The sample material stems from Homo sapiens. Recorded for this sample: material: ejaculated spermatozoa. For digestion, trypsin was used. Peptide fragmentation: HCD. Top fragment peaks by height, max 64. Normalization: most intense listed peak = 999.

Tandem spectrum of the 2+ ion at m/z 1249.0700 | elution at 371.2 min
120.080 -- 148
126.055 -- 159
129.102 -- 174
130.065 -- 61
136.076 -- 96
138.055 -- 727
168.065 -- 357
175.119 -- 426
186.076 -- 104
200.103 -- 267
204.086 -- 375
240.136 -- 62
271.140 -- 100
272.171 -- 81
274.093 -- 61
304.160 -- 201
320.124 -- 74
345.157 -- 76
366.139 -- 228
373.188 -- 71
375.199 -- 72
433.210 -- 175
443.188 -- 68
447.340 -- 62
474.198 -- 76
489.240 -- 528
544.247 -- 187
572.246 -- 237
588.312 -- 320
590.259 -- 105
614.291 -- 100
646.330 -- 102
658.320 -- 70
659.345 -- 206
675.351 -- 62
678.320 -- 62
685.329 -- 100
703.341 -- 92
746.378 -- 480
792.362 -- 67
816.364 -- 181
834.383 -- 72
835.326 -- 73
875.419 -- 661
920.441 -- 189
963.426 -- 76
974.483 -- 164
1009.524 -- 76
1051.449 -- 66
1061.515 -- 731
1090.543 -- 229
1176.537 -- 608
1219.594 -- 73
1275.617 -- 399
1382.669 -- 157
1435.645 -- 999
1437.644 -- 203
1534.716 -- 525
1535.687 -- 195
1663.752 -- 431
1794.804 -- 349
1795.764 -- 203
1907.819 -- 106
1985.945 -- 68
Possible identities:
1. AGAAN(deam)GFLMEVC(cam)VDSVESAVNAER, probability 0.99
Elemental formula: C103H165N29O39S2
Matched intensity: 64%
Bond coverage: 20 of 23
Protein's organism: Homo sapiens
Precursor neutral mass: 2496.125 Da
Order not fixed by the main ion series: A1-A3, N5-G6
Marked peaks:
120.080 -- 148 = imm F
126.055 -- 159 = none
129.102 -- 174 = none
130.065 -- 61 = none
136.076 -- 96 = none
138.055 -- 727 = none
168.065 -- 357 = none
175.119 -- 426 = y(1)
186.076 -- 104 = none
200.103 -- 267 = b(3)
204.086 -- 375 = none
240.136 -- 62 = none
271.140 -- 100 = b(4)
272.171 -- 81 = none
274.093 -- 61 = none
304.160 -- 201 = y(2)
320.124 -- 74 = int. N(deam)GF
345.157 -- 76 = none
366.139 -- 228 = none
373.188 -- 71 = none
375.199 -- 72 = y(3)
433.210 -- 175 = int. N(deam)GFL
443.188 -- 68 = b(6)
447.340 -- 62 = none
474.198 -- 76 = int. VC(cam)VD
489.240 -- 528 = y(4)
544.247 -- 187 = none
572.246 -- 237 = b(7)-H2O
588.312 -- 320 = y(5)
590.259 -- 105 = b(7)
614.291 -- 100 = none
646.330 -- 102 = none
658.320 -- 70 = none
659.345 -- 206 = y(6)
675.351 -- 62 = none
678.320 -- 62 = none
685.329 -- 100 = b(8)-H2O
703.341 -- 92 = b(8)
746.378 -- 480 = y(7)
792.362 -- 67 = none
816.364 -- 181 = b(9)-H2O
834.383 -- 72 = b(9)
835.326 -- 73 = none
875.419 -- 661 = y(8)
920.441 -- 189 = none
963.426 -- 76 = b(10)
974.483 -- 164 = y(9)
1009.524 -- 76 = none
1051.449 -- 66 = none
1061.515 -- 731 = y(10)
1090.543 -- 229 = none
1176.537 -- 608 = y(11)
1219.594 -- 73 = none
1275.617 -- 399 = y(12)
1382.669 -- 157 = none
1435.645 -- 999 = y(13)
1437.644 -- 203 = none
1534.716 -- 525 = y(14)
1535.687 -- 195 = none
1663.752 -- 431 = y(15)
1794.804 -- 349 = y(16)
1795.764 -- 203 = none
1907.819 -- 106 = none
1985.945 -- 68 = none